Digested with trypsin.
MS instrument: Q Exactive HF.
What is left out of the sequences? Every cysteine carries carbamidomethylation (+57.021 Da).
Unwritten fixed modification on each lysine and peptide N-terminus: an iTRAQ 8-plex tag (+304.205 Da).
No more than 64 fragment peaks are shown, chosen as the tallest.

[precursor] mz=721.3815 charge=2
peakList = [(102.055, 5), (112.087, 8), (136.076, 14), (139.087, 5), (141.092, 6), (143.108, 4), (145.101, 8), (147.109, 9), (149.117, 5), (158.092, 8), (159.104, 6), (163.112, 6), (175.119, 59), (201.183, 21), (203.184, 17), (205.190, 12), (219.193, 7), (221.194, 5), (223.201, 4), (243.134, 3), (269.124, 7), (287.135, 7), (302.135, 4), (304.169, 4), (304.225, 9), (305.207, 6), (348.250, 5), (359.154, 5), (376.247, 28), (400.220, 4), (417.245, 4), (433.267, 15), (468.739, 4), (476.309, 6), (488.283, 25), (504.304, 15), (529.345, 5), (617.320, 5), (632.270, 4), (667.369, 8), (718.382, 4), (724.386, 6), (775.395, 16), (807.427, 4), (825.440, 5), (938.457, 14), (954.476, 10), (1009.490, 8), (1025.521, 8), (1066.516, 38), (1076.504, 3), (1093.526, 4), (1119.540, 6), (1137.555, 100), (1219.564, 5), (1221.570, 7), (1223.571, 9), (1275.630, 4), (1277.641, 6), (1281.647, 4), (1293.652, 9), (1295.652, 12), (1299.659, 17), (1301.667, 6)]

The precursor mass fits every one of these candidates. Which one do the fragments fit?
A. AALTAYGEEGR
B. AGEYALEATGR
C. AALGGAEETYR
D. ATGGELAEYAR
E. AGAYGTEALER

Choose E, AGAYGTEALER. Counting the matched b and y ions gives 3 for A, 5 for B, 3 for C, 3 for D and 17 for E.

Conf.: 0.99
Annotated peaks: [(102.06, "E immonium"), (112.09, "R-NH3 immonium"), (136.08, "Y immonium"), (158.09, "y1-NH3"), (175.12, "y1"), (243.13, "internal LE"), (287.14, "y2-NH3"), (302.14, "internal TEA"), (348.25, "a1"), (359.15, "internal GTEA"), (376.25, "b1"), (400.22, "y3-NH3"), (417.25, "y3"), (433.27, "b2"), (476.31, "a3"), (488.28, "y4"), (504.30, "b3"), (617.32, "y5"), (667.37, "b4"), (718.38, "y6"), (724.39, "b5"), (775.40, "y7"), (807.43, "b6-H2O"), (825.44, "b6"), (938.46, "y8"), (954.48, "b7"), (1009.49, "y9"), (1025.52, "b8"), (1066.52, "y10")]